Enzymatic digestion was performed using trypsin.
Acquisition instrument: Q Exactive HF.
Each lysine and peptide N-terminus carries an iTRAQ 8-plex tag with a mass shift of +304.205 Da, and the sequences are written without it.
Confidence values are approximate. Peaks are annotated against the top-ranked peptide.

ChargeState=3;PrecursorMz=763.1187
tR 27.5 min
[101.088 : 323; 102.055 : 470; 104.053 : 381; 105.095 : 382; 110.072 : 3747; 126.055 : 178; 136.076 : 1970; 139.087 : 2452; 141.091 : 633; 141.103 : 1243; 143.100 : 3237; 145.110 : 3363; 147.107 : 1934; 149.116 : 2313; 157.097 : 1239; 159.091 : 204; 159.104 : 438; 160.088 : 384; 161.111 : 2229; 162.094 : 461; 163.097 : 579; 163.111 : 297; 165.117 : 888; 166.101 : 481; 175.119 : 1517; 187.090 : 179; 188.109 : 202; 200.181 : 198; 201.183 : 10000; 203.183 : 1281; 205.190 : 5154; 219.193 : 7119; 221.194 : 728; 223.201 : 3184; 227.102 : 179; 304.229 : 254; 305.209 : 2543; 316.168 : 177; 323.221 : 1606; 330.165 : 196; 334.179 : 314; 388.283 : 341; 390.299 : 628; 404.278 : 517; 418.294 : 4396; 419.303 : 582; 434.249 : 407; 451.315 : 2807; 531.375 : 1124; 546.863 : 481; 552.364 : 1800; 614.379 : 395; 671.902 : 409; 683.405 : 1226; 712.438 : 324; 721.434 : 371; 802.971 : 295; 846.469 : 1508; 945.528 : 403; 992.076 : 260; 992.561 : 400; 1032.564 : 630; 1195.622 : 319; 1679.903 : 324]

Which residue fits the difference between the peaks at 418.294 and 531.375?
The gap comes to 113.081. The residue that fits is leucine or isoleucine (L/I), residue mass 113.084.

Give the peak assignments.
b1 (418.294), y1 (451.315), cleaved tag (305.209), imm Y (136.076), y2 (552.364), y4 (846.469), y3 (683.405), b2 (531.375), y6 (1032.564), a1 (390.299), b4++ (546.863), imm E (102.055), b6++ (671.902), y5 (945.528), imm M (104.053), b7++ (721.434), b7-H2O++ (712.438), y7 (1195.622), b8++ (802.971)

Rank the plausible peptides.
IIKEYSVYMTK
Est. probability: 0.99
Runners-up: none

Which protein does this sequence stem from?
Aspartate aminotransferase (A0A3Q1GDW7), residues 392 to 402.

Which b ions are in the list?
b1, b2, b4, b6, b7 and b8.

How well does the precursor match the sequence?
Theoretical m/z 763.1215; mass error -3.6 ppm.

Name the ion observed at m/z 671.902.
The peak at m/z 671.902 is the ion b6++, which here means the first 6 residues (IIKEYS), charge 2+.